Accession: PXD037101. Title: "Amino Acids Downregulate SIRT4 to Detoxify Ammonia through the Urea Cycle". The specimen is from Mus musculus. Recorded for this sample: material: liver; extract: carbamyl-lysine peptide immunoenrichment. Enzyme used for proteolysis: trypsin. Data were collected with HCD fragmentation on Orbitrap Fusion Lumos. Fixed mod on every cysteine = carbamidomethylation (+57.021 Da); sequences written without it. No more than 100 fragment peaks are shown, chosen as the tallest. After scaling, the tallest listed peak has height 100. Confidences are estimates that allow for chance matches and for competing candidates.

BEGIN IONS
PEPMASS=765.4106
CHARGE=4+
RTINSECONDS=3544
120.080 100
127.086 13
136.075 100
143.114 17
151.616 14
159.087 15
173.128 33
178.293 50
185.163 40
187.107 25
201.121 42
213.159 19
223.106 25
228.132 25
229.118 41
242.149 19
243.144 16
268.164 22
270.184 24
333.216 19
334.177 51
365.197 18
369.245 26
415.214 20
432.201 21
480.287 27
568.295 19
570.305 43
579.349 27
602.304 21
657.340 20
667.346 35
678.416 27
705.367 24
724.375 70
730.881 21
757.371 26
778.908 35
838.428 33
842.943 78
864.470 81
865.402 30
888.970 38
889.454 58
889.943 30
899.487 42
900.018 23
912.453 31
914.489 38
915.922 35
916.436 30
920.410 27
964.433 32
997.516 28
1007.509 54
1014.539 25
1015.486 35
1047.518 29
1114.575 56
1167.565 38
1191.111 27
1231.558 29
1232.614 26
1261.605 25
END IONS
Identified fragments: 120.080 [imm F], 136.075 [imm Y], 187.107 [b2], 268.164 [b3-H2O], 333.216 [y3], 334.177 [int FVS], 415.214 [b4], 480.287 [y4], 579.349 [y5], 657.340 [b6], 678.416 [y6], 778.908 [b13++], 842.943 [b14++], 864.470 [y8], 899.487 [b15++], 1114.575 [y10], 1191.111 [b20++]
Putative IDs:
* VSVEIEKPREELFQLFSYGEVVFVSK (probable)
Chemical formula: C143H220N32O42; Calculated monoisotopic mass: 3057.6063 Da; Share of listed intensity explained: 35%; Backbone bonds with an ion: 12 of 25; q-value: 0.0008; Species: Mus musculus